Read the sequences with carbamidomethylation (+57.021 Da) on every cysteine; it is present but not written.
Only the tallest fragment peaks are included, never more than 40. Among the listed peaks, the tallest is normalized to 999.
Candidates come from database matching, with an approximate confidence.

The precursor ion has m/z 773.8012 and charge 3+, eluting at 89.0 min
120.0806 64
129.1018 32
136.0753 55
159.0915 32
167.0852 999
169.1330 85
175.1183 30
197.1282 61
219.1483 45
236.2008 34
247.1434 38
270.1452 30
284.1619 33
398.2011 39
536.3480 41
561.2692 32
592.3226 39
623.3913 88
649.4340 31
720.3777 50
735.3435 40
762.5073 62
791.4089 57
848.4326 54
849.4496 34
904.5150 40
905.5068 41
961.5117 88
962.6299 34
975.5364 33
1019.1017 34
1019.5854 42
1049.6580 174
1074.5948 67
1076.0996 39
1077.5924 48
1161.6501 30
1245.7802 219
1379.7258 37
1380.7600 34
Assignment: FVVTQCILLPVSSLLLYIIK
P(correct): 90%
Elemental formula: C112H187N23O27S; Calculated mass: 2318.3687 Da; Error: +5.6 ppm; Backbone bonds with an ion: 10 of 19; Protein match: CAAX prenyl protease 1 homolog (ZMPSTE24, O75844); Protein positions: 171-190
Peak assignments: 120.08 immonium F | 129.10 y1-H2O+ | 136.08 immonium Y | 219.15 a2+ | 247.14 b2+ | 284.16 int. PVS | 536.35 y4+ | 623.39 y11++ | 649.43 y5+ | 735.34 b6+ | 762.51 y6+ | 848.43 b7+ | 961.51 b8+ | 962.63 y8+ | 1049.66 y9+ | 1074.59 b9+ | 1245.78 y11+

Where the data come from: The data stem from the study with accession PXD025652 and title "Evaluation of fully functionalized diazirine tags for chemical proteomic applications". Biological source: Homo sapiens. Enzymatic digestion was performed using trypsin. Acquired on Orbitrap Fusion Lumos with HCD.